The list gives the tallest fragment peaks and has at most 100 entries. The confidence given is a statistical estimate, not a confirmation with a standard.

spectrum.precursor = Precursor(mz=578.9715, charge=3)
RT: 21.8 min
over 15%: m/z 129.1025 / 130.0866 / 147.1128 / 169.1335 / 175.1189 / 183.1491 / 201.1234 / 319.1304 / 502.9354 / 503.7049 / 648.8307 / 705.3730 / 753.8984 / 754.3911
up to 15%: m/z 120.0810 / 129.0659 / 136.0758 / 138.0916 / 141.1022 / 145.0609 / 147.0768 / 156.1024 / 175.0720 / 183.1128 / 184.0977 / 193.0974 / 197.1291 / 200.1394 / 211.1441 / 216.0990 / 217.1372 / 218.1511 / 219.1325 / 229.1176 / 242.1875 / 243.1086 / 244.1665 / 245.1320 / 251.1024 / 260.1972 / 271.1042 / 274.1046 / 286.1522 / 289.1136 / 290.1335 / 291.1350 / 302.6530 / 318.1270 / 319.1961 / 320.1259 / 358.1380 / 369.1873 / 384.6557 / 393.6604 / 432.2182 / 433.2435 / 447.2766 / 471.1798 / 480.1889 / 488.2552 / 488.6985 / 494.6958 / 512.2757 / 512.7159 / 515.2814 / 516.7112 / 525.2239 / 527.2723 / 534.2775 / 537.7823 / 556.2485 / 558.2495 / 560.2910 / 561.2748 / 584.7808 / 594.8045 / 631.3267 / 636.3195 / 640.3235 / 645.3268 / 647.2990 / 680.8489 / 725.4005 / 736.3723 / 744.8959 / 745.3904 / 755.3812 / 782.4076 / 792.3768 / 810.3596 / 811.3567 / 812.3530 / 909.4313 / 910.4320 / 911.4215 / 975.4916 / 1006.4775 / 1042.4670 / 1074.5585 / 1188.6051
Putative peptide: DLPLKDRDSYVNTAK (99%)
Mods: none
Elemental formula: C75H123N21O26
Backbone bonds with an ion: 10 of 14
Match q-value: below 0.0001
Precursor neutral mass: 1733.893 Da
Order not shown by the fragments: D1-L2, R7-D8, S9-V11
Fragment matches: 129.1025 y1-H2O; 130.0866 y1-NH3; 136.0758 imm(Y); 147.1128 y1; 200.1394 y2-H2O; 201.1234 a2; 218.1511 y2; 229.1176 b2; 319.1961 y3; 433.2435 y4; 502.9354 y13^3+; 515.2814 y5-NH3; 527.2723 y9^2+; 584.7808 y10^2+; 640.3235 y11-NH3^2+; 648.8307 y11^2+; 705.3730 y12^2+; 744.8959 y13-H2O^2+; 745.3904 y13-NH3^2+; 753.8984 y13^2+; 782.4076 y7

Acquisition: Biological source: Echinococcus multilocularis. The sample: material: metacestode vesicle tissue; method: nanoLC C18, Q Exactive, data-dependent label-free. The digestion used trypsin. Fragmented using HCD.